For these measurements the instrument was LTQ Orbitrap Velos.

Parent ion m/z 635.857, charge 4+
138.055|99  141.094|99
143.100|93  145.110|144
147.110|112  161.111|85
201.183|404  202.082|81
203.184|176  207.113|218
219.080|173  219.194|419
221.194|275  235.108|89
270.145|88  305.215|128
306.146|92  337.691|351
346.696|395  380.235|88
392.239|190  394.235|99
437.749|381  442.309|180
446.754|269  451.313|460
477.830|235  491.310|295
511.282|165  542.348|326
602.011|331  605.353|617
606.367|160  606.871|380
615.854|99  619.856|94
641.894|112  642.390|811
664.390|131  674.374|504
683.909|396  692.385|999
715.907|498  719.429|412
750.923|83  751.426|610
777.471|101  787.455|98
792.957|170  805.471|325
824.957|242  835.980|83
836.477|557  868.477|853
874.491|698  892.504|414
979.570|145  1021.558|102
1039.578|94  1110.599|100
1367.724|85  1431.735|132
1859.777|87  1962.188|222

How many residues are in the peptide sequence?
15 amino acid residues.

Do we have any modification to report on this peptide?
Yes. Modification entry: an iTRAQ 8-plex tag on the N-terminus, oxidation on M9, an iTRAQ 8-plex tag on K14 and an iTRAQ 8-plex tag on K15.

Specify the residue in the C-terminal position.
Lysine, K.

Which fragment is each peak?
int NS 202.082
int SF-CO 207.113
int AM[Oxidation] 219.080
int SF 235.108
cleaved tag 305.215
int SFA 306.146
b1 392.239
y2^2 442.309
y1 451.313
y3^2 477.830
b2 491.310
y4^2 542.348
b3 605.353
y5^2 606.871
precursor-CH4SO^4 619.856
y6^2 642.390
a4 664.390
b4-H2O 674.374
y7-CH4SO^2 683.909
b4 692.385
y7^2 715.907
y8-CH4SO^2 719.429
y8^2 751.426
a5 777.471
b5-H2O 787.455
y9-CH4SO^2 792.957
b5 805.471
y9^2 824.957
y10-CH4SO^2 836.477
y10^2 868.477
b6-H2O 874.491
b6 892.504
b7-H2O 1021.558
b7 1039.578
b8 1110.599

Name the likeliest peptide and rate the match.
[iTRAQ8plex]-SVNSISFAM[Oxidation]AEEAK[iTRAQ8plex]K[iTRAQ8plex] (almost certain)

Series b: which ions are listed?
b1, b2, b3, b4, b5, b6, b7 and b8.

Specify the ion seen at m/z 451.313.
m/z: 451.313 | Ion: y1 | Description: the last residue (K), charge 1+